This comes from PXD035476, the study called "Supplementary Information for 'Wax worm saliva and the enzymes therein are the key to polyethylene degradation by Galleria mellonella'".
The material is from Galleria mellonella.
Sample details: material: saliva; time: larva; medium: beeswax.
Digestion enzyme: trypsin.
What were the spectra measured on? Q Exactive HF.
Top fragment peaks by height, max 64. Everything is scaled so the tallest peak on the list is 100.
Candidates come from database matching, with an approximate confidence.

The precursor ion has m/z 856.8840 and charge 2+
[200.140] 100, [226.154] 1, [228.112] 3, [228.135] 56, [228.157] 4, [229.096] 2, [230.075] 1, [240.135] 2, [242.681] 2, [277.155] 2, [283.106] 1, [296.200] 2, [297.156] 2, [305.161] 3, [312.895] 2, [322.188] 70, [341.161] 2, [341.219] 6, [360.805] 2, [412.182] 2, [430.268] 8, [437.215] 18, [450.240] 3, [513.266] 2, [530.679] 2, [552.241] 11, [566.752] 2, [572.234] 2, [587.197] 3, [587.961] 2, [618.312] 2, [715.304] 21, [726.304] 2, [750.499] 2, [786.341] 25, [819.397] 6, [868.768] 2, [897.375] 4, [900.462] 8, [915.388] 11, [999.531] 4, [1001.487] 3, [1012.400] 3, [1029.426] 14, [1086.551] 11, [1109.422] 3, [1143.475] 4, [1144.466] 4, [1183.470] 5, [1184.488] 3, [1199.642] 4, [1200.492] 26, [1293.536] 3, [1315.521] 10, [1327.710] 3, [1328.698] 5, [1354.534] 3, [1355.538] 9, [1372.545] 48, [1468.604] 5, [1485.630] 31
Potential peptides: {"[Carbamidomethyl]-GLLGDGNNEAYDDFR": "70%", "other": "30%"}
Peak labels:
[200.140] 100 a2, [226.154] 1 none, [228.112] 3 none, [228.135] 56 b2, [228.157] 4 none, [229.096] 2 none, [230.075] 1 GDG internal, [240.135] 2 none, [242.681] 2 none, [277.155] 2 none, [283.106] 1 none, [296.200] 2 none, [297.156] 2 none, [305.161] 3 y2-NH3, [312.895] 2 none, [322.188] 70 y2, [341.161] 2 none, [341.219] 6 b3, [360.805] 2 none, [412.182] 2 none, [430.268] 8 none, [437.215] 18 y3, [450.240] 3 none, [513.266] 2 b5, [530.679] 2 none, [552.241] 11 y4, [566.752] 2 none, [572.234] 2 y9^2, [587.197] 3 none, [587.961] 2 none, [618.312] 2 none, [715.304] 21 y5, [726.304] 2 none, [750.499] 2 none, [786.341] 25 y6, [819.397] 6 none, [868.768] 2 none, [897.375] 4 y7-H2O, [900.462] 8 none, [915.388] 11 y7, [999.531] 4 none, [1001.487] 3 none, [1012.400] 3 y8-NH3, [1029.426] 14 y8, [1086.551] 11 none, [1109.422] 3 none, [1143.475] 4 y9, [1144.466] 4 none, [1183.470] 5 y10-NH3, [1184.488] 3 none, [1199.642] 4 none, [1200.492] 26 y10, [1293.536] 3 none, [1315.521] 10 y11, [1327.710] 3 none, [1328.698] 5 none, [1354.534] 3 y12-H2O, [1355.538] 9 none, [1372.545] 48 y12, [1468.604] 5 y13-NH3, [1485.630] 31 y13